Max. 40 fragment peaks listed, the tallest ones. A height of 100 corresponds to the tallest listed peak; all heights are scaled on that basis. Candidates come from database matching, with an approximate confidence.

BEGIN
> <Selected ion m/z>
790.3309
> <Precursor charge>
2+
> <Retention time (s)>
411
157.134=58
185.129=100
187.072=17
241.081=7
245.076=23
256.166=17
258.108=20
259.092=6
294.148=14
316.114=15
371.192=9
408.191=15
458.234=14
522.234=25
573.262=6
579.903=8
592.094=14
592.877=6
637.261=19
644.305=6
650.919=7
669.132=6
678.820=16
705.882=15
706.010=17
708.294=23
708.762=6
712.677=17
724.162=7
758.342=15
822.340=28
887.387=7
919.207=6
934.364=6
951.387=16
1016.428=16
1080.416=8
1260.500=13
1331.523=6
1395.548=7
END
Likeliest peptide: LAADEEENADNNM(+15.99)K
Conf.: 99%
Other contenders: none
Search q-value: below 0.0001; Protein: Transferrin receptor protein 1 (Tfrc, Q62351); Location: 40-53; Organism: Mus musculus; Observed mass: 1578.647 Da; Order not fixed by the main ion series: L1-A2, M13-K14
Marked peaks:
185.129,b2
157.134,a2
822.340,y7
522.234,y4
708.294,y6
245.076,int. DE
258.108,int. AAD
637.261,y5
187.072,int. AD
256.166,b3
1016.428,y9-CH4SO
951.387,y8
758.342,y7-CH4SO
316.114,int. ADE
408.191,y3
458.234,y4-CH4SO
294.148,y2
1260.500,y11-CH4SO
371.192,b4
1080.416,y9
887.387,y8-CH4SO
1395.548,y12
241.081,int. EE-H2O
644.305,y6-CH4SO
259.092,int. EE
934.364,y8-NH3
573.262,y5-CH4SO

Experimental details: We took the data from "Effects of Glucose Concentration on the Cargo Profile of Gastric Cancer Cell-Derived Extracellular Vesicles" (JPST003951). Organism: Mus musculus. Sample conditions: strain: GAN-KP gastric cancer cells; material: extracellular vesicles from conditioned medium. Enzymatic digestion was performed using trypsin. Instrument: Q Exactive.